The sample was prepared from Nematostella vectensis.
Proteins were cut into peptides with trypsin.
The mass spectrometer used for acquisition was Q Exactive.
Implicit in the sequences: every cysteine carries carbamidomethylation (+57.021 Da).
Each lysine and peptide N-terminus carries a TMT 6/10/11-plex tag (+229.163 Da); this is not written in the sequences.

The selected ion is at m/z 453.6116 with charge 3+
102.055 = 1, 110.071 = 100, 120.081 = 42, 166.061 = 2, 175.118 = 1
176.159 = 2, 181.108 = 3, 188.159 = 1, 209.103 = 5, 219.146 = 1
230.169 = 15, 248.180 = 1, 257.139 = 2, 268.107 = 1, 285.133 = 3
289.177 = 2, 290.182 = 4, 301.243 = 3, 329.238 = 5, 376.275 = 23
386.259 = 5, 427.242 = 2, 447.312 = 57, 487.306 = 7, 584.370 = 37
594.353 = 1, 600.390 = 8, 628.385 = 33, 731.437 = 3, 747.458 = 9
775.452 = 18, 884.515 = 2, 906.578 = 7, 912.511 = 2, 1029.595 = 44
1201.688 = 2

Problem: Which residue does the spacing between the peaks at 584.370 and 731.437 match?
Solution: Difference 147.067, in line with phenylalanine (F) (residue mass 147.068).

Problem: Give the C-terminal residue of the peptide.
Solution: K, that is, lysine.

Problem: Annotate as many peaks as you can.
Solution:
  102.055 immonium E
  110.071 immonium H
  120.081 immonium F
  181.108 int. HA-28
  209.103 int. HA
  230.169 tag ion
  257.139 int. FH-28
  285.133 int. FH
  301.243 a1
  329.238 b1
  376.275 y1
  386.259 b2
  447.312 y2
  487.306 a3
  584.370 y3
  600.390 a4
  628.385 b4
  731.437 y4
  747.458 a5
  775.452 b5
  884.515 a6
  912.511 b6

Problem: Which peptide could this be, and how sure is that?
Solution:
1. VGELFHAK: 99%

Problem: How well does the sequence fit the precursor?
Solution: Expected m/z 453.6114; deviation +0.4 ppm.

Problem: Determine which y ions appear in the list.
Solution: y1, y2, y3 and y4.